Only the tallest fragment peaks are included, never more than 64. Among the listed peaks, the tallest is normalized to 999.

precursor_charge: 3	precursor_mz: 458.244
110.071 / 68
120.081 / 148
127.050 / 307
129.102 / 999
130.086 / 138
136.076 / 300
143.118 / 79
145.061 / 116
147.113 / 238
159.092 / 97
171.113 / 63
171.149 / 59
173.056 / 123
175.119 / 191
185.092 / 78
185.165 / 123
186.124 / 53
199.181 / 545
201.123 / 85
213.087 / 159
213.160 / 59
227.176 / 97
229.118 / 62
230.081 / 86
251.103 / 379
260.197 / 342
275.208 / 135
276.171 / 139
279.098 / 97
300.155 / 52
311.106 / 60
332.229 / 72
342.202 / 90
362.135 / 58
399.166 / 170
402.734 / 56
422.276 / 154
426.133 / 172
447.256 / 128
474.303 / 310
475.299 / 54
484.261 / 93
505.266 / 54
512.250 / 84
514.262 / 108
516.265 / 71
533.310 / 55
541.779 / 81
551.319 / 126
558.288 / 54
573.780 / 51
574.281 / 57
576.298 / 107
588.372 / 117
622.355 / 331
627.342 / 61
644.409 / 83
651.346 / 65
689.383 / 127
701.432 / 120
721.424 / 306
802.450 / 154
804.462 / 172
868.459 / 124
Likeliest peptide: LIDYM(ox)VAEFKK
Match probability: 0.99
Modified residues: oxidation on M5; Elemental formula: C64H101N13O18S; Share of listed intensity explained: 48%; Bond coverage: 9 of 10; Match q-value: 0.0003; Measured neutral mass: 1371.710 Da
Peak annotations: [(120.081, "immonium F"), (129.102, "y1-H2O"), (130.086, "y1-NH3"), (136.076, "immonium Y"), (147.113, "y1"), (199.181, "a2"), (227.176, "b2"), (275.208, "y2"), (300.155, "int VAE"), (342.202, "b3"), (422.276, "y3"), (426.133, "int DYM(ox)"), (505.266, "b4"), (516.265, "y8^2"), (533.310, "y4-H2O"), (541.779, "y9-CH4SO^2"), (551.319, "y4"), (573.780, "y9^2"), (574.281, "y9^2+i"), (622.355, "y5"), (721.424, "y6"), (804.462, "y7-CH4SO"), (868.459, "y7")]

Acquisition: The digestion used trypsin. Spectra were recorded on Orbitrap Exploris 480 using HCD fragmentation.